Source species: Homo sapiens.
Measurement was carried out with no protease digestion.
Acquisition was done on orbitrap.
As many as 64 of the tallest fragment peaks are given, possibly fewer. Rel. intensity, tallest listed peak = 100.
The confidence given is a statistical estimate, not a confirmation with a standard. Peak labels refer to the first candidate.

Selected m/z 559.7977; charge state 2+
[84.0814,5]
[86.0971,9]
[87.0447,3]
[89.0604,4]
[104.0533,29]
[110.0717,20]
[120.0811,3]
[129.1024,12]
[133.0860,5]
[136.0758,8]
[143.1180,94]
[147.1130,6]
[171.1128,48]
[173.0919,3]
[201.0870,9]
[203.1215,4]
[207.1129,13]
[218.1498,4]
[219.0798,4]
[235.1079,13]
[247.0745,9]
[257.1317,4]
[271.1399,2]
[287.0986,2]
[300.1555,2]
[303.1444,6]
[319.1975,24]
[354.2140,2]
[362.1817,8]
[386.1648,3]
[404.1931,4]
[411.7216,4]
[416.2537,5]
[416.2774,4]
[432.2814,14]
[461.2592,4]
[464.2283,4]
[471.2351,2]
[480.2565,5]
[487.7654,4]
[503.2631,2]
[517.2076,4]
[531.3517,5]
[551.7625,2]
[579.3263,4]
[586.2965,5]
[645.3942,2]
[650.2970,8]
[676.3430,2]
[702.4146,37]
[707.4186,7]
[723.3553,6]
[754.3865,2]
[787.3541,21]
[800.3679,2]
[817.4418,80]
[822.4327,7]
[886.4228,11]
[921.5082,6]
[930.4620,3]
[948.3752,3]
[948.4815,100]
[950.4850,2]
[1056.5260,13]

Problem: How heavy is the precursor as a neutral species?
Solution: 1117.581 Da, obtained as 2 × (m/z − 1.00728).

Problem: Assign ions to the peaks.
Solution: 948.48 (y9+) | 143.12 (a2+) | 817.44 (y8+) | 171.11 (b2+) | 702.41 (y7+) | 104.05 (Imm-M) | 319.20 (y3+) | 432.28 (y4+) | 129.10 (y1-H2O+) | 86.10 (Imm-L/I) | 247.07 (int MD) | 147.11 (y1+) | 84.08 (Imm-K-NH3) | 531.35 (y5+) | 218.15 (y2+) | 219.08 (int MD-CO) | 386.16 (int DGNV) | 173.09 (int TA) | 271.14 (int GNV) | 287.10 (int DGN) | 645.39 (y6+)

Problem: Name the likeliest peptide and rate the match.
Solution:
1. AVMDGNVITAK | secure, 99%
Looks chimeric with: AYVHM(+15.99)VTHF/2 at m/z 560.77, with 235.11 (b2+) | 303.14 (y2+) | 404.19 (y3+) | 471.24 (b4+) | 503.26 (y4+) | 650.30 (y5+) | 787.35 (y6+) | 886.42 (y7+)